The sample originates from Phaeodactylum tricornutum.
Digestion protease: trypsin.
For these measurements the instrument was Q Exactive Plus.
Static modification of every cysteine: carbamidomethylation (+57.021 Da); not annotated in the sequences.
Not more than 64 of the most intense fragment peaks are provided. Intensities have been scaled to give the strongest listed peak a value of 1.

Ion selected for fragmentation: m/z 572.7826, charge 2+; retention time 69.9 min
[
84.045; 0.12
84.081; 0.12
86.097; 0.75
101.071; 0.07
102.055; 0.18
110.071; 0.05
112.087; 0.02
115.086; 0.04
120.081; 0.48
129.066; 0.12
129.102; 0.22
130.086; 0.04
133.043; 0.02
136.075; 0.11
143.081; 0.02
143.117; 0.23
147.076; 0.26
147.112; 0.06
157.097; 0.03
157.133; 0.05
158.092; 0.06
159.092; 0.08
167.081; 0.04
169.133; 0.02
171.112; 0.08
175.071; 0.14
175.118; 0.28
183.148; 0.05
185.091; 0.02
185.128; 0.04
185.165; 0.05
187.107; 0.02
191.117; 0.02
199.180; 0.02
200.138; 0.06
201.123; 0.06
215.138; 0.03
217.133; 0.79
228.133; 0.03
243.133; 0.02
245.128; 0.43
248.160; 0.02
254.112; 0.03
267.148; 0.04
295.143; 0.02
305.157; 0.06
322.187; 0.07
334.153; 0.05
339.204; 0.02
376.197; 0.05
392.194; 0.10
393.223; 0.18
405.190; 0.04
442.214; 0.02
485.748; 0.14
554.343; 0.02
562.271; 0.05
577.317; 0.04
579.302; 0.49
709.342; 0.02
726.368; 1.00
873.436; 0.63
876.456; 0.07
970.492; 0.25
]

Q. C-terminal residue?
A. That is arginine (R).

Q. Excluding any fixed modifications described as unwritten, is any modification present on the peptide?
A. No modification to report.

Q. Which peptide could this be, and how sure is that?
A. SSPFFWAFR (99%)

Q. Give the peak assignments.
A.
175.118 y1+
322.187 y2+
393.223 y3+
579.302 y4+
726.368 y5+
873.436 y6+
970.492 y7+
485.748 y7++
175.071 b2+
158.092 y1-NH3+
305.157 y2-NH3+
376.197 y3-NH3+
562.271 y4-NH3+
709.342 y5-NH3+
254.112 b3-H2O+
147.076 a2+
157.097 internal SP-CO
167.081 internal SP-H2O
185.091 internal SP
217.133 internal PF-CO
245.128 internal PF
267.148 internal FF-CO
295.143 internal FF
334.153 internal FW
392.194 internal PFF
405.190 internal FWA
112.087 imm(R-NH3)
120.081 imm(F)
159.092 imm(W)

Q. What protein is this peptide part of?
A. Plastid lipid-associated protein/fibrillin conserved domain-containing protein (PTTT1_LOCUS7408, A0A8J9RZW3), residues 135 to 143.